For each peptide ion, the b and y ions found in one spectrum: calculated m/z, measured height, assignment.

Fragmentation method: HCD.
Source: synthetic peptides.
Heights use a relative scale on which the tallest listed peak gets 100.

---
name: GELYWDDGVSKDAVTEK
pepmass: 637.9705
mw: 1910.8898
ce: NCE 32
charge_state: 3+
mz_array: [147.11,187.07,276.16,300.16,377.20,439.23,463.22,476.27,517.28,547.31,574.79,632.31,662.34,725.35,790.43,806.88,863.42,877.46,976.53,1033.55,1148.58,1263.61,1449.69]
intensity_array: [23,61,8,30,24,4,3,4,12,11,22,47,14,100,9,64,17,36,4,15,13,23,3]
ann: ["y1","b2","y2","b3","y3","y8++","b4","y4","y10++","y5","y11++","y12++","y6","y13++","y7","y14++","y15++","y8","y9","y10","y11","y12","y13"]

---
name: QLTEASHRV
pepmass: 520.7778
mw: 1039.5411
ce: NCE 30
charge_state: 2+
mz_array: [242.15,274.19,343.20,349.68,400.21,411.25,456.75,462.24,498.28,569.32,698.36,799.41,912.49]
intensity_array: [20,9,6,6,20,9,5,23,39,46,30,100,7]
ann: ["b2","y2","b3","y6++","y7++","y3","y8++","b8++","y4","y5","y6","y7","y8"]

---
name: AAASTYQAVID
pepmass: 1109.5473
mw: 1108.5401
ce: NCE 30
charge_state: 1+
mz_array: [143.08,214.12,301.15,402.20,565.26,693.32,764.36,863.43]
intensity_array: [9,26,17,19,31,73,100,34]
ann: ["b2","b3","b4","b5","b6","b7","b8","b9"]

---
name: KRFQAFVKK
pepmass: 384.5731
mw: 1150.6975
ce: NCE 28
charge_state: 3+
mz_array: [147.11,216.64,261.18,275.21,285.20,296.69,316.19,374.28,389.72,432.27,434.26,439.26,503.30,512.31,521.34,560.33,592.38,631.37,778.44,877.50]
intensity_array: [91,19,22,50,6,9,6,53,25,12,3,9,12,100,66,12,47,22,41,53]
ann: ["y1","b3++","y4++","y2","b2","y5++","b5++","y3","b6++","b3","y7++","b7++","b8++","y8++","y4","b4","y5","b5","b6","b7"]

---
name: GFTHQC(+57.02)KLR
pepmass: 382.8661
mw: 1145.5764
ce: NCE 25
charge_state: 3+
mz_array: [175.12,205.10,288.20,288.67,352.70,416.30,421.23,471.75,545.28,576.33,704.39]
intensity_array: [7,8,7,2,3,4,39,100,4,9,18]
ann: ["y1","b2","y2","y4++","y5++","y3","y6++","y7++","y8++","y4","y5"]

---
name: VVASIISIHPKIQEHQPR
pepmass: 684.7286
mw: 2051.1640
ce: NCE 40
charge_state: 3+
mz_array: [175.12,199.14,270.18,272.17,357.21,400.23,518.29,537.29,566.81,635.34,666.33,735.40,791.94,794.39,892.00,907.47,927.52,1035.57,1132.62,1269.68,1382.77,1469.80]
intensity_array: [38,48,8,21,2,5,5,21,19,12,8,6,5,13,3,18,5,9,100,22,3,8]
ann: ["y1","b2","b3","y2","b4","y3","y8++","y4","y9++","y10++","y5","y12++","y13++","y6","y15++","y7","y16++","y8","y9","y10","y11","y12"]

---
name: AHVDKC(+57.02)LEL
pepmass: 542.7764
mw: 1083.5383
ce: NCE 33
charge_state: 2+
mz_array: [132.10,209.10,261.14,308.17,356.17,412.71,423.20,477.23,507.26,534.26,551.29,711.32,777.38,824.41,876.45,953.45]
intensity_array: [9,100,3,20,7,9,11,9,21,4,7,7,13,9,23,6]
ann: ["y1","b2","y2","b3","b6++","b7++","b4","b8++","y8++","y4","b5","b6","y6","b7","y7","b8"]

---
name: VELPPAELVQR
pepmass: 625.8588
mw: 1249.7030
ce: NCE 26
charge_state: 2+
mz_array: [229.12,342.20,406.73,439.26,455.26,511.80,812.46,909.52,1022.60]
intensity_array: [22,6,3,1,100,10,14,32,5]
ann: ["b2","b3","y7++","b4","y8++","y9++","y7","y8","y9"]

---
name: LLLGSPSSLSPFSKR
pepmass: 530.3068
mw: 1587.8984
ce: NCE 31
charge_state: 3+
mz_array: [175.12,227.18,303.21,317.69,340.26,461.26,537.31,553.30,596.82,625.33,634.37,681.87,721.40,738.41,834.48,921.52,1008.55,1105.60]
intensity_array: [6,51,2,3,5,4,2,72,19,47,21,100,22,18,9,8,7,9]
ann: ["y1","b2","y2","y5++","b3","y8++","y4","y10++","y11++","y12++","y5","y13++","y6","y14++","y7","y8","y9","y10"]